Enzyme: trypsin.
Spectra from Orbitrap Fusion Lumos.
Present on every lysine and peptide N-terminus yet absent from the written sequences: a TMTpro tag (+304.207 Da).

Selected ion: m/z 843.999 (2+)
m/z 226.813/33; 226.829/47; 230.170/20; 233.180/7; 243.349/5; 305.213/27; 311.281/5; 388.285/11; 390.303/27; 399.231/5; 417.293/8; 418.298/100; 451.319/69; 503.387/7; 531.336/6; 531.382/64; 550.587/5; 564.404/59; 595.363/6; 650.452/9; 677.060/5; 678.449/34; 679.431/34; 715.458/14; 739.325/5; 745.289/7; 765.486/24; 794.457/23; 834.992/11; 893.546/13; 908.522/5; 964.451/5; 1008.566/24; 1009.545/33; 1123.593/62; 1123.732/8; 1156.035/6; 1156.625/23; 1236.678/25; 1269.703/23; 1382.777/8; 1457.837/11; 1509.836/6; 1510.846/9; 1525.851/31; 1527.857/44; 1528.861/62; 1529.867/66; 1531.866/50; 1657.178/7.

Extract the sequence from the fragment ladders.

For precursor m/z 843.999 and charge 2+: neutral mass 1685.983 Da.

y ladder, starting at 19.018 for water plus a proton, read from the C-terminus:
y1 451.319: +432.301 = K(+304.21)
y2 564.404: +113.085 = L/I
y3 679.431: +115.027 = D
y4 794.457: +115.026 = D
y6 1009.545: +215.088 = a gap that fits N + T, or Q + S (order open)
y7 1156.625: +147.080 = F
y8 1269.703: +113.078 = L/I
From: last y ion; to: whole peptide (MH+); difference: 417.29 = L/I with the terminal +304.21

b series from the N-terminal end, starting value H+ (1.007):
b1 418.298: +417.291 = L/I with the terminal +304.21
b2 531.382: +113.084 = L/I
b3 678.449: +147.067 = F
b4 765.486: +87.037 = S
b5 893.546: +128.060 = Q
b6 1008.566: +115.020 = D
b7 1123.593: +115.027 = D
b8 1236.678: +113.085 = L/I
Subtracting water and the last b ion from MH+: 432.30 = K(+304.21)

Result: LLFSQDDIK, 1685.985 Da (calculated). The masses do not tell L from I, so that choice is not read from the ladders.

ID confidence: 0.99
Annotated peaks:
305.213 intact tag
390.303 a1
418.298 b1
451.319 y1
503.387 a2
531.382 b2
564.404 y2
650.452 a3
678.449 b3
679.431 y3
765.486 b4
794.457 y4
834.992 parent-H2O++
893.546 b5
1008.566 b6
1009.545 y6
1123.593 b7
1156.625 y7
1236.678 b8
1269.703 y8